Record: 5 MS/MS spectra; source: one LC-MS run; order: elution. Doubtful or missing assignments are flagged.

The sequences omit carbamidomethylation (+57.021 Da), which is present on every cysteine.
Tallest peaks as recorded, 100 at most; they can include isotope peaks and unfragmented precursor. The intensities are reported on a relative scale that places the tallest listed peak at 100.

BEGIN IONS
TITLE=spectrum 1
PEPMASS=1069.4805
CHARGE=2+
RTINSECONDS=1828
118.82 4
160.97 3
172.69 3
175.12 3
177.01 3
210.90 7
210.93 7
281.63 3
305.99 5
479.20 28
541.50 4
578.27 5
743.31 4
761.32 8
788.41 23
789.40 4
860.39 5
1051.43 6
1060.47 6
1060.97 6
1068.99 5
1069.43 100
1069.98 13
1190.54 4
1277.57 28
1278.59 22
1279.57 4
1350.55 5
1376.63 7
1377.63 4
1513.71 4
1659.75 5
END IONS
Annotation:
175.12,y1
479.20,y4
578.27,y5
788.41,y7
1190.54,y10
1277.57,y11
1376.63,y12
1513.71,y13
761.32,b8
860.39,b9
743.31,b8-H2O
1060.47,p-NH3++
1060.97,p-NH3++ iso1
1377.63,y12 iso1
Interpretation: YSTAGGSHVSNCQPLVGSCR isolated at M+1 (probable, 90%)

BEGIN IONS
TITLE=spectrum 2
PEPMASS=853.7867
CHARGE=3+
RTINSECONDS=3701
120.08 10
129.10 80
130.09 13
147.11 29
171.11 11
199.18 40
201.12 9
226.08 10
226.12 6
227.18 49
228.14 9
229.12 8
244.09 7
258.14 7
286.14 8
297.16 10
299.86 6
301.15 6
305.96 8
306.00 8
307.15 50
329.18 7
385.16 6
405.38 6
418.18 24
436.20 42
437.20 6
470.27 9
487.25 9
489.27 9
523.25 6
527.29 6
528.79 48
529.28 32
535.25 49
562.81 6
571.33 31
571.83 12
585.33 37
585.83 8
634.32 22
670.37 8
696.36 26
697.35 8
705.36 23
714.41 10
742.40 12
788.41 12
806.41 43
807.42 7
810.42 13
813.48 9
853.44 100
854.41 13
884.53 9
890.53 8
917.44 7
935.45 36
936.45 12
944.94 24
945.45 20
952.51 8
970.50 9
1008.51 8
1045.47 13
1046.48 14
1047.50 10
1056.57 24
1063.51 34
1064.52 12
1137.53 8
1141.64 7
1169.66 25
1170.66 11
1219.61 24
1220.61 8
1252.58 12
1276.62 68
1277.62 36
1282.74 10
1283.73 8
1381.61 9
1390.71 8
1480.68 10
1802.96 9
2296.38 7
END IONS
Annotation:
147.11,y1
307.15,y2
535.25,y4
634.32,y5
705.36,y6
806.41,y7
935.45,y8
1063.51,y9
1219.61,y11
1276.62,y12
487.25,b5
714.41,b7
813.48,b8
884.53,b9
1056.57,b11
528.79,b11++
1169.66,b12
585.33,b12++
1282.74,b13
129.10,y1-H2O
130.09,y1-NH3
418.18,y3-H2O
788.41,y7-H2O
917.44,y8-H2O
1046.48,y9-NH3
523.25,y9-H2O++
171.11,internal-VA
199.18,internal-II-CO
201.12,internal-DI-CO
227.18,internal-II
228.14,internal-VQ
229.12,internal-DI
244.09,internal-AGD
286.14,internal-GDI
585.83,b12++ iso1
807.42,y7 iso1
936.45,y8 iso1
1064.52,y9 iso1
1170.66,b12 iso1
1220.61,y11 iso1
1277.62,y12 iso1
1283.73,b13 iso1
Interpretation: KSVGDKVVAGDIIGGVQETAVVECK isolated at M+1 (confident, 99%)

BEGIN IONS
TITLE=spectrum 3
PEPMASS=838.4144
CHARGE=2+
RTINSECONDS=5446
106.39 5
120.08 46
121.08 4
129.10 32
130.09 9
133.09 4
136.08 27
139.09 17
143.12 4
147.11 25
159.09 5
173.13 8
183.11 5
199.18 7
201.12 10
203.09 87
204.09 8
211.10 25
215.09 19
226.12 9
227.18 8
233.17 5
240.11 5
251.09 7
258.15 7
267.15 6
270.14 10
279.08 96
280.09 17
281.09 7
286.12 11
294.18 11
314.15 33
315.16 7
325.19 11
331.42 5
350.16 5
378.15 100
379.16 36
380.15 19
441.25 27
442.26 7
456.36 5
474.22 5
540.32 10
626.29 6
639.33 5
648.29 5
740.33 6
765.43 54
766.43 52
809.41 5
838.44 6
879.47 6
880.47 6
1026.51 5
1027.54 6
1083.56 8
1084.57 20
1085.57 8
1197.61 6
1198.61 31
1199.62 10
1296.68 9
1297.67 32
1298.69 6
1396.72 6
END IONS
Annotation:
147.11,y1
294.18,y2
441.25,y3
540.32,y4
765.43,y7
879.47,y8
1083.56,y10
1197.61,y11
1296.68,y12
279.08,b2
378.15,b3
648.29,b6
129.10,y1-H2O
130.09,y1-NH3
215.09,b2-CH4SO
314.15,b3-CH4SO
251.09,a2
350.16,a3
226.12,internal-PGA
325.19,internal-PGAV
120.08,imm F
121.08,imm F iso1
280.09,b2 iso1
315.16,b3-CH4SO iso1
379.16,b3 iso1
442.26,y3 iso1
766.43,y7 iso1
880.47,y8 iso1
1084.57,y10 iso1
1085.57,y10 iso2
1198.61,y11 iso1
1199.62,y11 iso2
Interpretation: M[+15.9949]MVVNGFNPGAVFFK isolated at M+2 (possible, 45%); else MM[+15.9949]VVNGFNPGAVFFK isolated at M+2 (unlikely, 35%); else M[+15.9949]MVVN[+0.9840]GFNPGAVFFK isolated at M+1 (unlikely, 20%)

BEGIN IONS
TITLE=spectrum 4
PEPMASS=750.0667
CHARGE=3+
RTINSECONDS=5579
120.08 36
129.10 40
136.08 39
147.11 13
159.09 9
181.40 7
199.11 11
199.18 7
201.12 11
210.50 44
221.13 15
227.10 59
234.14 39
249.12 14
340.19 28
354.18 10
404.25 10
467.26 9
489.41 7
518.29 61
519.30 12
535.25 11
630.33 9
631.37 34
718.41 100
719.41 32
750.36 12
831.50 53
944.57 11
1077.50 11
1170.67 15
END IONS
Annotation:
147.11,y1
234.14,y2
404.25,y4
518.29,y6
631.37,y7
718.41,y8
831.50,y9
944.57,y10
1170.67,y12
249.12,b2
535.25,b5
1077.50,b10
129.10,y1-H2O
630.33,b6-H2O
221.13,a2
199.11,internal-PE-CO
201.12,internal-SL
227.10,internal-PE
340.19,internal-PEI
120.08,imm F
519.30,y6 iso1
Interpretation: TFANTINSLDPEIISIGGGISK isolated at M+1 (confident, 98%)

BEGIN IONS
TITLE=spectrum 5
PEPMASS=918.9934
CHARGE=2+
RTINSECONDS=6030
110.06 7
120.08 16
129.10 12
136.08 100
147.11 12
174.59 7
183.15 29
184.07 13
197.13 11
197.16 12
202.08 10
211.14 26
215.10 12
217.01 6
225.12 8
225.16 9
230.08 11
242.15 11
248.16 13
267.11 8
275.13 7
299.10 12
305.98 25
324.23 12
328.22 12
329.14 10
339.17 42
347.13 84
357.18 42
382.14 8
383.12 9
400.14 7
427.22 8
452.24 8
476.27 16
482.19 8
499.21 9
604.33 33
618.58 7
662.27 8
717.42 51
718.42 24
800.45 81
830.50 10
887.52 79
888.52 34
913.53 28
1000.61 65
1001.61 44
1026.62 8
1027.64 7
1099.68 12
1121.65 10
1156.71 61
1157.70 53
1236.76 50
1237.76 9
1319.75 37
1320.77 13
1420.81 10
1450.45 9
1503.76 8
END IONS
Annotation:
147.11,y1
248.16,y2
476.27,y4
604.33,y5
717.42,y6
830.50,y7
887.52,y8
1000.61,y9
1099.68,y10
1156.71,y11
1319.75,y12
1420.81,y13
215.10,b2
329.14,b3
129.10,y1-H2O
499.21,b5-H2O
662.27,b6-H2O
184.07,internal-NS-H2O
202.08,internal-NS
230.08,internal-DN
242.15,internal-IQ
357.18,internal-IQD
136.08,imm Y
718.42,y6 iso1
1001.61,y9 iso1
1157.70,y11 iso1
Interpretation: VDNSTYGVLGIIQDITK isolated at M+1 (confident, 99%)

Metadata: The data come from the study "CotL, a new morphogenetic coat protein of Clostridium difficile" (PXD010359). Origin (species): Clostridioides difficile 630. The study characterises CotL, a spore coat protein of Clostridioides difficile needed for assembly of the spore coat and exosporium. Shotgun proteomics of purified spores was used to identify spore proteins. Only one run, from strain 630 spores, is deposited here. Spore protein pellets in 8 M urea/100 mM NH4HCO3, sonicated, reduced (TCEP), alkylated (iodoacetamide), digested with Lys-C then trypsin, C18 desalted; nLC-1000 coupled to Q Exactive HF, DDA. Recorded for this sample: strain: 630; material: spores; extract: total spore proteins, urea 8 M. Proteolytic enzyme: trypsin. Mass spectrometer Q Exactive HF, fragmentation HCD.